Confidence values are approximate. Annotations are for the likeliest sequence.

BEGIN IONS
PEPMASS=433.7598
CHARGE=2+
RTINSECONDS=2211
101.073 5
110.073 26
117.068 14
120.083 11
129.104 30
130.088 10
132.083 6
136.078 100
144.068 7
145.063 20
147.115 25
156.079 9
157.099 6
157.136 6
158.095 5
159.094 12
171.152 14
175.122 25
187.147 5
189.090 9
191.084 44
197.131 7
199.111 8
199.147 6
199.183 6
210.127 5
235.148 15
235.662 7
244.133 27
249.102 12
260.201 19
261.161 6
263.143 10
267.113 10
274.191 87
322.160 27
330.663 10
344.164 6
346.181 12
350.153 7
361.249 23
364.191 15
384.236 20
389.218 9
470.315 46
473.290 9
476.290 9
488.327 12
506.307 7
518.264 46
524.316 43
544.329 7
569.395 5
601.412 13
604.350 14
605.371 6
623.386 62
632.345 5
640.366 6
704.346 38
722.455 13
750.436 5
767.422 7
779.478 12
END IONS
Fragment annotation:
  147.12 y1 +K
  260.20 y2 +I
  361.25 y3 +T
  524.32 y4 +Y
  623.39 y5 +V
  722.46 y6 +V
  779.48 y7 +G
  145.06 b2 +SG
  244.13 b3 +V
  129.10 y1-H2O
  130.09 y1-NH3
  506.31 y4-H2O
  605.37 y5-H2O
  117.07 a2
  346.18 internal VYT-H2O
  364.19 internal VYT
  136.08 immonium Y
Candidate: SGVVYTIK
Probability: 0.99
Formula: C40H67N9O12; Theoretical neutral mass: 865.4909 Da; Precursor error: +16.3 ppm; Cleavages seen: 7 of 7; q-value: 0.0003; Protein match: Putative hemin transport system permease protein HrtB (BTBSAS_10223, A0A1D2KZ04); Position in protein: 158-165

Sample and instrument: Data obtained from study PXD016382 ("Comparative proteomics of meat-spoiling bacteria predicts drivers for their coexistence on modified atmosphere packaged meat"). Sample details: material: bacterial cells; medium: meat simulation medium; time: exponential growth phase. Proteins were proteolysed with trypsin. Instrument and fragmentation method: Q Exactive HF-X, HCD.